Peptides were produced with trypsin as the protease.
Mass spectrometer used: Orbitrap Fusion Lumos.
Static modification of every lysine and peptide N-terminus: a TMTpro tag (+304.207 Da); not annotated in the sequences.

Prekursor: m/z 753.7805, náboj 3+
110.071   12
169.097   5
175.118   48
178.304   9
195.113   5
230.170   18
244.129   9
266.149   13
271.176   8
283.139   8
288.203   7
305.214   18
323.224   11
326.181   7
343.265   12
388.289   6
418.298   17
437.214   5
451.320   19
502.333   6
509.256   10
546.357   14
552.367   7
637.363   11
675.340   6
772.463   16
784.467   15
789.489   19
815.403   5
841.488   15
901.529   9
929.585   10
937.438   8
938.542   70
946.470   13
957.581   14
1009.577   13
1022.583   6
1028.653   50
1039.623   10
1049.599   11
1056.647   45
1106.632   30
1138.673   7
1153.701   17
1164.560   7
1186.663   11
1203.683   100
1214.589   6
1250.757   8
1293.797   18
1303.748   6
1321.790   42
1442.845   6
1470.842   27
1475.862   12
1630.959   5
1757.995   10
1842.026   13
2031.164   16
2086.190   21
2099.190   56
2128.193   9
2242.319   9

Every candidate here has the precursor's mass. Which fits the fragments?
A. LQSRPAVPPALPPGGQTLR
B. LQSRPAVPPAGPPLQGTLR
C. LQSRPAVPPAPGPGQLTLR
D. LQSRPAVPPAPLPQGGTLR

Choose C, LQSRPAVPPAPGPGQLTLR. Matched ions (b and y): 16 for A, 18 for B, 21 for C and 17 for D.

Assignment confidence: almost certain, 99%
Marked peaks: y1 = 175.118 | y2 = 288.203 | y4 = 502.333 | y7 = 784.467 | y8 = 841.488 | y9 = 938.542 | y10 = 1009.577 | y11 = 1106.632 | y12 = 1203.683 | y15 = 1470.842 | y18 = 1842.026 | b1 = 418.298 | b2 = 546.357 | b4 = 789.489 | b6 = 957.581 | b7 = 1056.647 | b8 = 1153.701 | b9 = 1250.757 | b10 = 1321.790 | b12 = 1475.862 | b15 = 1757.995 | y2-NH3 = 271.176 | y12-NH3 = 1186.663 | b4-NH3 = 772.463 | b7-NH3 = 1039.623 | a6 = 929.585 | a7 = 1028.653 | a10 = 1293.797 | internal-PA = 169.097 | internal-PP = 195.113 | internal-PPA = 266.149 | internal-PGQ = 283.139 | internal-PGPGQ = 437.214 | intact tag = 305.214